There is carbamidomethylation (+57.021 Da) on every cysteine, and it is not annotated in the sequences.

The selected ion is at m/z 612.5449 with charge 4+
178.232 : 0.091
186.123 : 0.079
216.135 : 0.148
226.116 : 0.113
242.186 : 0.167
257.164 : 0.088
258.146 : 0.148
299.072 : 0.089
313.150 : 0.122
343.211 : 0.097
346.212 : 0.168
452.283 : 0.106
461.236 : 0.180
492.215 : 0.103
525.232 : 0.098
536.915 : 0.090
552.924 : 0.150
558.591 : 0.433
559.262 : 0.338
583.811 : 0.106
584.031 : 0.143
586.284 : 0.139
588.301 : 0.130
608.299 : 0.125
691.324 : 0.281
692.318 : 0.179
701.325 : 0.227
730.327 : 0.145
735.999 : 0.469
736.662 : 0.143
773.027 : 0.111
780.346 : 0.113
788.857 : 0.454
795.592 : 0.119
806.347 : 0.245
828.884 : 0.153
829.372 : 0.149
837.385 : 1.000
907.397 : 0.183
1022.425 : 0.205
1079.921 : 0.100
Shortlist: {"LKDSN(+0.98)SKPPSNKQDTDTEDAQK": "moderate", "LKDSNSKPPSNKQDTDTEDAQK isolated at M+1": "very weak"}
From protein: Neurabin-1 (Ppp1r9a, H3BJD6)
Residues: 252-273
Organism: Mus musculus
Neutral mass: 2446.150 Da
Peak annotations (first sequence): 837.385 [y15++], 735.999 [y20+++], 788.857 [y14++], 558.591 [y15+++], 559.262 [b5], 691.324 [y6], 806.347 [y7], 701.325 [b19+++], 1022.425 [y9], 907.397 [y8], 461.236 [y4], 346.212 [y3], 242.186 [b2], 258.146 [y2-NH3], 216.135 [internal SK], 586.284 [b16+++], 780.346 [y14-NH3++]

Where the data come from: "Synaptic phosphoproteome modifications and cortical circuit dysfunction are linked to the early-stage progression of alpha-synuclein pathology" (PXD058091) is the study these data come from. Material from Mus musculus was analysed. Enzyme used for proteolysis: trypsin. Mass spectrometer: Orbitrap Fusion Lumos. Fragmentation method: HCD.